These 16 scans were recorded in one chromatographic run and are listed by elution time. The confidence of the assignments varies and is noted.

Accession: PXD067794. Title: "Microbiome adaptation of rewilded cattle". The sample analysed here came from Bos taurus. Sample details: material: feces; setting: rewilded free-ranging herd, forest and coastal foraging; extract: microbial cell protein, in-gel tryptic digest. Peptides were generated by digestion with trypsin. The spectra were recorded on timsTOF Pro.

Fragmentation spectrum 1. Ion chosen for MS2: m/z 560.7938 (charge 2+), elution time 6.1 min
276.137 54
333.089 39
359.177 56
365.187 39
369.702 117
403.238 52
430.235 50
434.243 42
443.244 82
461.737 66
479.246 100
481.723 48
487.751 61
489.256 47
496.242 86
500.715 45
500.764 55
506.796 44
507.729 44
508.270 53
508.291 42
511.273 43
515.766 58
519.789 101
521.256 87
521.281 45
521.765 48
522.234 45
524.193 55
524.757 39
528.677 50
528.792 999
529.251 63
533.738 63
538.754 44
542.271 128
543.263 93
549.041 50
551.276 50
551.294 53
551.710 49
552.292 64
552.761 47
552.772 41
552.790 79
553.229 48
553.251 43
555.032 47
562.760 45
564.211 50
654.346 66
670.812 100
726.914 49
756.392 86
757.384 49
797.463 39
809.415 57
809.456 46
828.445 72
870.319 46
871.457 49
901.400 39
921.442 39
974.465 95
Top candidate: no confident match
Observed mass: 1119.573 Da

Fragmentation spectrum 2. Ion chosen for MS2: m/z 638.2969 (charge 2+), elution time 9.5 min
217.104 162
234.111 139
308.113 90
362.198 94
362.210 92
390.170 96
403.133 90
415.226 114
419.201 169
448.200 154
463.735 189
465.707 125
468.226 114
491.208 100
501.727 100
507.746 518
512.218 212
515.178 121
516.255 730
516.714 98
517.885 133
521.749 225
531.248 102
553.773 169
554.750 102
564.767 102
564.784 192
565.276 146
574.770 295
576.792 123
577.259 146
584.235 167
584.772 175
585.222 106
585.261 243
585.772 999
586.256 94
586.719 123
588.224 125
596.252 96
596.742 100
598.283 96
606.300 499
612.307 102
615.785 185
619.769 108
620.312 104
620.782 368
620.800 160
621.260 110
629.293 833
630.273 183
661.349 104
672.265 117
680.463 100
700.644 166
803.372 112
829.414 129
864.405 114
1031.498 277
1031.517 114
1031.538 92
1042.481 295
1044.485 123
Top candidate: no confident match
Observed mass: 1274.579 Da

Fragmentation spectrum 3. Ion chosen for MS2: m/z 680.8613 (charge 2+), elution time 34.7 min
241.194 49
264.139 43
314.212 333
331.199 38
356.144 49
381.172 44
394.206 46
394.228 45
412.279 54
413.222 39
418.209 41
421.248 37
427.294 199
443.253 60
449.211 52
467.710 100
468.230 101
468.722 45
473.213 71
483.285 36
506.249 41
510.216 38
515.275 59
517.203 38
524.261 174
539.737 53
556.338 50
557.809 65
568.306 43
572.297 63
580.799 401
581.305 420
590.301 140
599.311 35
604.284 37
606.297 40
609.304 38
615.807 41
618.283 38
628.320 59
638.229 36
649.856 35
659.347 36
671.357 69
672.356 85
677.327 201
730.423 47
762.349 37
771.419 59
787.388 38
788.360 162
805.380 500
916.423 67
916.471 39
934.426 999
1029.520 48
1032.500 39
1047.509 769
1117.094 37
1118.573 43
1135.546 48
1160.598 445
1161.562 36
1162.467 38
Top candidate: TVIIEQSW(ox)GSPK (prob. 70%)
Observed mass: 1359.708 Da
Peak labels: 314.212 [b(3)], 331.199 [y(3)], 427.294 [b(4)], 467.710 [y(8)²⁺], 524.261 [y(9)²⁺], 556.338 [b(5)], 572.297 [y(10)-NH3²⁺], 580.799 [y(10)²⁺], 581.305 [y(10)²⁺ M+1], 590.301 [y(5)], 672.356 [parent-NH3²⁺], 677.327 [y(6)], 771.419 [b(7)], 787.388 [y(7)-H2O], 788.360 [y(7)-NH3], 805.380 [y(7)], 916.423 [y(8)-H2O], 934.426 [y(8)], 1029.520 [y(9)-H2O], 1047.509 [y(9)], 1160.598 [y(10)]

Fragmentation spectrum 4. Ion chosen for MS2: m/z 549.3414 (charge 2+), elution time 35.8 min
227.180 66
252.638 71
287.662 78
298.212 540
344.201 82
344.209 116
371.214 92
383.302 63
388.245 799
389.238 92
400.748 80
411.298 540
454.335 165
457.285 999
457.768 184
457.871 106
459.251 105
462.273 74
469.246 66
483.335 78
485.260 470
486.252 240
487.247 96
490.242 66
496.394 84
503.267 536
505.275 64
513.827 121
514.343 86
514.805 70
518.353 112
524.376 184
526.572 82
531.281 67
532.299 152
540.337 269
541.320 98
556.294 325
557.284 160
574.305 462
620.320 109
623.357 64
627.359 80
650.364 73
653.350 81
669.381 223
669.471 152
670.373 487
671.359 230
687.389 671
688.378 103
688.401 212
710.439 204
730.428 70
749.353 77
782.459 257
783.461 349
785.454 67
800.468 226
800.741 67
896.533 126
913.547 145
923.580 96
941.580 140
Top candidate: ALLILAN(deam)GRR (prob. 99%)
Calculated mass: 1096.6717 Da
Observed mass: 1096.668 Da
Peak labels: 287.662 [y(5)²⁺], 298.212 [b(3)], 344.201 [y(6)²⁺], 371.214 [y(3)-NH3], 383.302 [a(4)], 388.245 [y(3)], 400.748 [y(7)²⁺], 411.298 [b(4)], 457.285 [y(8)²⁺], 485.260 [y(4)-H2O], 503.267 [y(4)], 513.827 [y(9)²⁺], 524.376 [b(5)], 540.337 [parent-H2O²⁺], 557.284 [y(5)-NH3], 574.305 [y(5)], 670.373 [y(6)-NH3], 687.389 [y(6)], 710.439 [b(7)], 783.461 [y(7)-NH3], 800.468 [y(7)], 896.533 [y(8)-NH3], 913.547 [y(8)], 923.580 [b(9)]

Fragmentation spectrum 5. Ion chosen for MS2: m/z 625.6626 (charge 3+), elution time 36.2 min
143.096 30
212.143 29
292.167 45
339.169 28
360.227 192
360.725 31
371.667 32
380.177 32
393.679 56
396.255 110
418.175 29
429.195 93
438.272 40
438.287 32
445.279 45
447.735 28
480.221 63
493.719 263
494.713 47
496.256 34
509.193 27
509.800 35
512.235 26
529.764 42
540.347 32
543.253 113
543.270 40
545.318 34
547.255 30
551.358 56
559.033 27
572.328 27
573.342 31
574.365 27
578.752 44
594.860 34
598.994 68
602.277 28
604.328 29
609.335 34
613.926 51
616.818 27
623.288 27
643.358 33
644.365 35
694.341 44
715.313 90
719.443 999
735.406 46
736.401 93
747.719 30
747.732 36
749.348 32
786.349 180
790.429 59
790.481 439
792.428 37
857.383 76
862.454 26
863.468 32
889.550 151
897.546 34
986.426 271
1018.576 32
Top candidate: ASKSPEEGAETPVYLALL (prob. 45%)
Observed mass: 1873.966 Da
Peak labels: 393.679 [b(8)²⁺], 429.195 [b(9)²⁺], 493.719 [b(10)²⁺], 715.313 [b(14)-NH3²⁺], 786.349 [b(8)], 857.383 [b(9)], 986.426 [b(10)], 1018.576 [y(9)]

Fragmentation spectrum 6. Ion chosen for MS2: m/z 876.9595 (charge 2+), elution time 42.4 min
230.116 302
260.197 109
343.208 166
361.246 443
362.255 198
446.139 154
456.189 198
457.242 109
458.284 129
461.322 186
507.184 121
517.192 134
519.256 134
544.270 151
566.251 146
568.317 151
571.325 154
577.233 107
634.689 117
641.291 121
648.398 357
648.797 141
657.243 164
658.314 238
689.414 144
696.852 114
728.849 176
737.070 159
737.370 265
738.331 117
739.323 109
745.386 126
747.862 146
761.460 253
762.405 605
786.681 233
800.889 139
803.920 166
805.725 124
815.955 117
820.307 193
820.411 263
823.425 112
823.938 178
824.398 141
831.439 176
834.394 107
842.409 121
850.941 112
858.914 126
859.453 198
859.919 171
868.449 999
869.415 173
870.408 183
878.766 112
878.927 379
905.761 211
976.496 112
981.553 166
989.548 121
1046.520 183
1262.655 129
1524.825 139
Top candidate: TQLNSNNGYLSTVTIK (prob. 99%)
Calculated mass: 1751.9054 Da
Organism: Bos taurus
Observed mass: 1751.904 Da
Specificity: one end was not made by the enzyme
Peak labels: 230.116 [b(2)], 260.197 [y(2)], 361.246 [y(3)], 457.242 [b(4)], 544.270 [b(5)], 641.291 [b(6)-NH3], 648.398 [y(6)], 658.314 [b(6)], 696.852 [y(13)-H2O²⁺], 762.405 [y(14)²⁺], 868.449 [parent-NH3²⁺], 981.553 [y(9)]

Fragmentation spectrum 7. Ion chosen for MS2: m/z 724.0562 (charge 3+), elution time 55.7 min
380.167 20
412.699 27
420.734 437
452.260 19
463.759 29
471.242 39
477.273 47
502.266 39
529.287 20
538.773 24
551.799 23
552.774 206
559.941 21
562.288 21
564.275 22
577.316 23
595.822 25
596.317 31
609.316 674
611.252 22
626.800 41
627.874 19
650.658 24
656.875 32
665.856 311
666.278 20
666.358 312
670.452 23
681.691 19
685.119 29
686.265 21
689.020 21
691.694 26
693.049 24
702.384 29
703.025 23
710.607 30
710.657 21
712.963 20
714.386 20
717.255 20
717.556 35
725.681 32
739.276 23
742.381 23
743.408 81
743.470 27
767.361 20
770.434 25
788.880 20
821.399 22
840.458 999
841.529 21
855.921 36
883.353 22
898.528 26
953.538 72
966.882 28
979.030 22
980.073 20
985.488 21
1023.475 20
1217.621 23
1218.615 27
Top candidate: DVAM(ox)KPPSVYLLPPTREQL (prob. 80%)
Observed mass: 2169.147 Da
Peak labels: 412.699 [b(8)-H2O²⁺], 420.734 [y(7)²⁺], 452.260 [PPTR internal], 471.242 [b(9)²⁺], 477.273 [y(8)²⁺], 552.774 [b(10)²⁺], 609.316 [b(11)²⁺], 665.856 [b(12)²⁺], 666.358 [b(12)²⁺ M+1], 714.386 [b(13)²⁺], 743.408 [y(6)], 840.458 [y(7)], 953.538 [y(8)], 1217.621 [b(11)], 1218.615 [b(11) M+1]

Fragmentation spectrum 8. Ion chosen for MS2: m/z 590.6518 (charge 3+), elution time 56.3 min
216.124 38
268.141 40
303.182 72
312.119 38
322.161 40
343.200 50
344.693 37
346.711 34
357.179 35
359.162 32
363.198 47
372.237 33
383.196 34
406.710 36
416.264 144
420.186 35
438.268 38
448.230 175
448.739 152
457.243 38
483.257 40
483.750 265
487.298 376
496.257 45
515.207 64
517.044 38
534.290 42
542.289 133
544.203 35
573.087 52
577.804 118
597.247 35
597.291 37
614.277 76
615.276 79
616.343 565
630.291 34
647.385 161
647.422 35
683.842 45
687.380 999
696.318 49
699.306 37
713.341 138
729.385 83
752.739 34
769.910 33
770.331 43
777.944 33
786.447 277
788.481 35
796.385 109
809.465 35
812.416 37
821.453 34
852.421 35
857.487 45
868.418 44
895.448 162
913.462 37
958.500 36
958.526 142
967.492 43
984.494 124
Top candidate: unassigned
Observed mass: 1768.934 Da

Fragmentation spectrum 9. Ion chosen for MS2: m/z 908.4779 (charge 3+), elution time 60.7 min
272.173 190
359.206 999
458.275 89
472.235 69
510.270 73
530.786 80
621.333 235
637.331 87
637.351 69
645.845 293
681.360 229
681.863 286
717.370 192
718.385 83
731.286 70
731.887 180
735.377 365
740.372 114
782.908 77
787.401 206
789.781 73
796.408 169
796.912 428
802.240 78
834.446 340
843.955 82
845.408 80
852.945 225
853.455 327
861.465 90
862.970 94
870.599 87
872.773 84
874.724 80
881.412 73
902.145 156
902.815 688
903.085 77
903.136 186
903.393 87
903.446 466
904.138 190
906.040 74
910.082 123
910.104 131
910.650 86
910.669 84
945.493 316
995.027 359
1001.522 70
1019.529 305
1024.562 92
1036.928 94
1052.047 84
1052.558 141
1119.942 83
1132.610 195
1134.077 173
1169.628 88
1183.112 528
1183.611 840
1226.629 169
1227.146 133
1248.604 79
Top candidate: no confident match
Observed mass: 2722.412 Da

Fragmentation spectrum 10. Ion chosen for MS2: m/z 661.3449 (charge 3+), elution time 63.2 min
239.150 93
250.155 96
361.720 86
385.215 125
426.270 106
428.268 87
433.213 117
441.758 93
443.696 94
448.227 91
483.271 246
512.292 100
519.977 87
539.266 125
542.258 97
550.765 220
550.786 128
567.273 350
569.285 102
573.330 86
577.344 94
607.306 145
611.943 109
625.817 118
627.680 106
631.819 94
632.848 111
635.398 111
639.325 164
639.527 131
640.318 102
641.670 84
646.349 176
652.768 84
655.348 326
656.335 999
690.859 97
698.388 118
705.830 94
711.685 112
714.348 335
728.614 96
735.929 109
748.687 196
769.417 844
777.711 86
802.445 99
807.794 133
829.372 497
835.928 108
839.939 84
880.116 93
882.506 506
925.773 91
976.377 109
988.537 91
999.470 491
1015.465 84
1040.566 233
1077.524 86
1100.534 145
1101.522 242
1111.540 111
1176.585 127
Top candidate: (cam)-VRDVELLTGLDFYQEK (prob. 35%) / VRD(cam)VELLTGLDFYQEK (prob. 15%) / VRDVE(cam)LLTGLDFYQEK (prob. 10%)
Too few site-determining ions to place the modification firmly.
Observed mass: 1981.013 Da
Peak labels (top candidate): 385.215 [b(6)²⁺], 441.758 [b(7)²⁺], 483.271 [b(8)-H2O²⁺], 542.258 [y(9)-NH3²⁺], 550.765 [y(9)²⁺], 567.273 [y(4)], 577.344 [b(10)²⁺], 607.306 [y(10)²⁺], 655.348 [parent-H2O³⁺], 656.335 [b(5)], 714.348 [y(5)], 769.417 [b(6)], 829.372 [y(6)], 882.506 [b(7)], 999.470 [y(8)], 1040.566 [b(9)], 1100.534 [y(9)]

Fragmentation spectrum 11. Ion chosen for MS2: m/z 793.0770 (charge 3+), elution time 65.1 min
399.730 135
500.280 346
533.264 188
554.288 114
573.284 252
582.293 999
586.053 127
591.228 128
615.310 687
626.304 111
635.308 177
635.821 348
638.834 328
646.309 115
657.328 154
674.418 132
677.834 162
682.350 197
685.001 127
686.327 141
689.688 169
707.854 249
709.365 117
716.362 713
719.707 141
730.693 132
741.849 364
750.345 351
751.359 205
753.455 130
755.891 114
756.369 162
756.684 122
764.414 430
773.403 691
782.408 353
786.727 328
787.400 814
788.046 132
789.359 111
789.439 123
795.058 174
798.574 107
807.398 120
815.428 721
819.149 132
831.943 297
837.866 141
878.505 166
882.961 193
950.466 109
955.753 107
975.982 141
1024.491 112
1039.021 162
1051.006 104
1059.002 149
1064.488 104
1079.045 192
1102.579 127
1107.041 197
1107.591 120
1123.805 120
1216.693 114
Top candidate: no reliable match
Observed mass: 2376.209 Da

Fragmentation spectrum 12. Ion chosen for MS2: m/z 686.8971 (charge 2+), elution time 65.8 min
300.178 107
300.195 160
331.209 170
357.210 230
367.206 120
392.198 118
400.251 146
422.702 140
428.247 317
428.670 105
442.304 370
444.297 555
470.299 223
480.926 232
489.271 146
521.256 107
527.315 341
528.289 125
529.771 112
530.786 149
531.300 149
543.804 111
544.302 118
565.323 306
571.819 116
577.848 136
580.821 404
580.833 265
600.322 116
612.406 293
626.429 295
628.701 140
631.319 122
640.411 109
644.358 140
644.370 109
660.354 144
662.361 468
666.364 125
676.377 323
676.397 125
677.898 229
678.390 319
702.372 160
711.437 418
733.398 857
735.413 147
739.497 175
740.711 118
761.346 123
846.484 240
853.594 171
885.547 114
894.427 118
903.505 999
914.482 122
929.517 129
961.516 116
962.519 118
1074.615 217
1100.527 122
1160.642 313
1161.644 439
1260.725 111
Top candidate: IVSGLGLAW(diox)IVGR (prob. 90%)
Calculated mass: 1371.7874 Da
Organism: Bos taurus
Observed mass: 1371.780 Da
Peak labels: 300.195 [b(3)], 331.209 [y(3)], 357.210 [b(4)], 367.206 [y(6)²⁺], 442.304 [a(5)], 444.297 [y(4)], 470.299 [b(5)], 527.315 [b(6)], 571.819 [y(11)-H2O²⁺], 580.821 [y(11)²⁺], 612.406 [a(7)], 640.411 [b(7)], 662.361 [y(5)], 677.898 [parent-H2O²⁺], 678.390 [parent-NH3²⁺], 711.437 [b(8)], 733.398 [y(6)], 846.484 [y(7)], 903.505 [y(8)], 929.517 [b(9)], 1160.642 [y(11)], 1161.644 [y(11) M+1]

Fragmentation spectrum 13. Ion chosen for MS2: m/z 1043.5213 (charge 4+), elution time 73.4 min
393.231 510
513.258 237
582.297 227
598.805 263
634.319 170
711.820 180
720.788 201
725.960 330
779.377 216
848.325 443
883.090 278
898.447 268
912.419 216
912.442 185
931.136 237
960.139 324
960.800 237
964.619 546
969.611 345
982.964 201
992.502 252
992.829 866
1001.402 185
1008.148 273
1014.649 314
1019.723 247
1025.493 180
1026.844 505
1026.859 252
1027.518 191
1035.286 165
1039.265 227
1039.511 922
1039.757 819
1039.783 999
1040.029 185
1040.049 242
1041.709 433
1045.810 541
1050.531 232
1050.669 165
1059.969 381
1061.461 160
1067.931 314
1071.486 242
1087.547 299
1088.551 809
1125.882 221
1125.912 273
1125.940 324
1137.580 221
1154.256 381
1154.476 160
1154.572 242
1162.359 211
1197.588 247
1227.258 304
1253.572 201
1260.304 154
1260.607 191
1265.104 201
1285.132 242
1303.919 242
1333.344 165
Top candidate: no confident match
Observed mass: 4170.056 Da

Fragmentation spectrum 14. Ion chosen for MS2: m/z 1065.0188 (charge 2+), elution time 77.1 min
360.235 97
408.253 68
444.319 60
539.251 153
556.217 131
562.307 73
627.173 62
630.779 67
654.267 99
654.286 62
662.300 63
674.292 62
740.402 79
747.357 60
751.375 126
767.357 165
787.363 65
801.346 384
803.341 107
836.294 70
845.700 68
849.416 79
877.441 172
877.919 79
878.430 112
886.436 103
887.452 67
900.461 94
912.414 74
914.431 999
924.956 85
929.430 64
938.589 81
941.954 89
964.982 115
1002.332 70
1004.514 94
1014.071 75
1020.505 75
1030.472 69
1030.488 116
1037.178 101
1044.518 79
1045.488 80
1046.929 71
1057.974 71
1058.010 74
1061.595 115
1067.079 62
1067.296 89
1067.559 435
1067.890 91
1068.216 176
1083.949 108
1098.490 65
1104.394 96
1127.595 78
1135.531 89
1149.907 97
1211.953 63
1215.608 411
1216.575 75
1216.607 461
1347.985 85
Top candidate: VFEYDFLPVGDM(ox)LDSLPR (prob. 35%)
Observed mass: 2128.023 Da
Peak labels: 539.251 [b(4)], 654.286 [b(5)], 801.346 [b(6)], 877.441 [y(15)²⁺], 886.436 [a(7)], 914.431 [b(7)], 941.954 [y(16)²⁺], 1215.608 [y(11)], 1216.607 [y(11) M+1]

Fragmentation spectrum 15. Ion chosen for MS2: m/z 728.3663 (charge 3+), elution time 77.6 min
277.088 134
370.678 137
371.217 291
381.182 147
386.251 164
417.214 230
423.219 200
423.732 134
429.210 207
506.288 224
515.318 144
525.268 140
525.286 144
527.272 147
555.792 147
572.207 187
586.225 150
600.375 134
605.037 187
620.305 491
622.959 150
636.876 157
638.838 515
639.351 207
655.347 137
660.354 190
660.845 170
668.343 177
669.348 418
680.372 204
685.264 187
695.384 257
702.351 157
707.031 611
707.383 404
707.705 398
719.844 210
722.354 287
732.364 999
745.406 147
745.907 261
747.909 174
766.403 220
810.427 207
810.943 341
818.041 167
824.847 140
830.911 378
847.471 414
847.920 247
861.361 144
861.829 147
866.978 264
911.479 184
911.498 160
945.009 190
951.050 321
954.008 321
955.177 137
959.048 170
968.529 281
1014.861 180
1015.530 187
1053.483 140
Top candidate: M(ox)ESSIETIINIFHQYSVR (prob. 45%)
Observed mass: 2182.077 Da
Peak labels: 277.088 [b(2)], 525.286 [y(8)²⁺], 638.838 [y(10)²⁺], 695.384 [y(11)²⁺], 707.031 [parent-CH4SO³⁺], 722.354 [parent-H2O³⁺], 745.907 [y(12)²⁺], 810.427 [y(13)²⁺], 866.978 [y(14)²⁺], 945.009 [y(16)-H2O²⁺], 954.008 [y(16)²⁺]

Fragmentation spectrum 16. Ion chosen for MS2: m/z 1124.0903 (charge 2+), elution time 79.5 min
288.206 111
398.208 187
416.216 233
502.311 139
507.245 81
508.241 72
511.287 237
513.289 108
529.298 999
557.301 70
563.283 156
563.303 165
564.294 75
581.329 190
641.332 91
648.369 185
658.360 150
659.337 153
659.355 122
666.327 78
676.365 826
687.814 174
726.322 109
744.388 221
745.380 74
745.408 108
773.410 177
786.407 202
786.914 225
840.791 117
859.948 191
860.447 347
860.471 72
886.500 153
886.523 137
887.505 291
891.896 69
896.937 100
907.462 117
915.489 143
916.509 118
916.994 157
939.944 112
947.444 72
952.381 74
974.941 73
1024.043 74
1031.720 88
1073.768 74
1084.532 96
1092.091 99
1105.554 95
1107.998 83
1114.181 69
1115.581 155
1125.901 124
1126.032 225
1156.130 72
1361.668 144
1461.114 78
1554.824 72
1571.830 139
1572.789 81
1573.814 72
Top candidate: not identified
Observed mass: 2246.166 Da